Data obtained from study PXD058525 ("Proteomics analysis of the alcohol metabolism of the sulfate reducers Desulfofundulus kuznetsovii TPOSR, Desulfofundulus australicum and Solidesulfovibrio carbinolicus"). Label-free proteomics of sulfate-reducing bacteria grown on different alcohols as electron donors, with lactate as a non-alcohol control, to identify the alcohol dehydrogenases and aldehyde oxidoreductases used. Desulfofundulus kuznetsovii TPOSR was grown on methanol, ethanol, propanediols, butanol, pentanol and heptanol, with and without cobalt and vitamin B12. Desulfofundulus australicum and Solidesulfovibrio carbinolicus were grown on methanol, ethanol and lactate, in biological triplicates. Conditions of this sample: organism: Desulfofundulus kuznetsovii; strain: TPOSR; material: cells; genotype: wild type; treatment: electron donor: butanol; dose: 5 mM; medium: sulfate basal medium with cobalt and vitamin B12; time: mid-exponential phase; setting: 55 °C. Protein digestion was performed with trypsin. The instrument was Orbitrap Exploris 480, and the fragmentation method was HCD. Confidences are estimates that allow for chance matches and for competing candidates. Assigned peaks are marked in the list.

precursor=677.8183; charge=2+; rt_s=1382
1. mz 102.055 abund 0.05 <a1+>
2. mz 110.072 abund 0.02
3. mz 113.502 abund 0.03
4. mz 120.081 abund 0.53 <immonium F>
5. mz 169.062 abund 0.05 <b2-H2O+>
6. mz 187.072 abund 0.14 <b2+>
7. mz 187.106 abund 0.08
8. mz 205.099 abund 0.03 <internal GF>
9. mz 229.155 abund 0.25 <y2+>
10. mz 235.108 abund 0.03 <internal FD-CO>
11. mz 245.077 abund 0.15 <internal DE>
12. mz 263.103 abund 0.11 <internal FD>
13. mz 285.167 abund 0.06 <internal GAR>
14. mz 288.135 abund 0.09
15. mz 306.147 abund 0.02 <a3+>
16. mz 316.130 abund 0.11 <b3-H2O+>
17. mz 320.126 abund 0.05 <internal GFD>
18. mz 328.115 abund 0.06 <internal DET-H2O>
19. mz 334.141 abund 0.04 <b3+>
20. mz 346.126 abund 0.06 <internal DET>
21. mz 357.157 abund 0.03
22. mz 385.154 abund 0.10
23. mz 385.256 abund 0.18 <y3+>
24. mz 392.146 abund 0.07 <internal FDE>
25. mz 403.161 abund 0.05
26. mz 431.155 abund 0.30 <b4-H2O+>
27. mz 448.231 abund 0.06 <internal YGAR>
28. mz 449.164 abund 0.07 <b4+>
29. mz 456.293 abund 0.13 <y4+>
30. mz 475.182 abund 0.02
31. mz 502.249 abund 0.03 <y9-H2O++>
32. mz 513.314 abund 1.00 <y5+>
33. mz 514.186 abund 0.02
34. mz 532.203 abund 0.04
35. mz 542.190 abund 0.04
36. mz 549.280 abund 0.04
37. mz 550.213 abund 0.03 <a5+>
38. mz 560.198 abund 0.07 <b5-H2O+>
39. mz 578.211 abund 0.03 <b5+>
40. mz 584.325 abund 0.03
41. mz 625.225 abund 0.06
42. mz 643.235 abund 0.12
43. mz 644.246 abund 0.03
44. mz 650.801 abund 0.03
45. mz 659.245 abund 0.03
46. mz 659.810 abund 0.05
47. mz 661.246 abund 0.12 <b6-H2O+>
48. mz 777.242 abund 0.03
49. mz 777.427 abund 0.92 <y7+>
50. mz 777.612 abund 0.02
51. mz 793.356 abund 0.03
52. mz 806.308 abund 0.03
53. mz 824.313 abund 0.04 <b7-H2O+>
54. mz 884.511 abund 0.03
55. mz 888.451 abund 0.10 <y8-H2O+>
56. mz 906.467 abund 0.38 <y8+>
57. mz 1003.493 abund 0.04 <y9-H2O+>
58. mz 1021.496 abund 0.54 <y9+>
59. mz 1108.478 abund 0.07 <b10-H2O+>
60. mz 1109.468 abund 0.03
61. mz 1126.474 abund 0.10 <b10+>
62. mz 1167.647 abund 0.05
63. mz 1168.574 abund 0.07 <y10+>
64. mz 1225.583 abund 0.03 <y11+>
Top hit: EGFDETYGARPL, 99%
Monoisotopic mass: 1353.6201 Da; Error: +1.4 ppm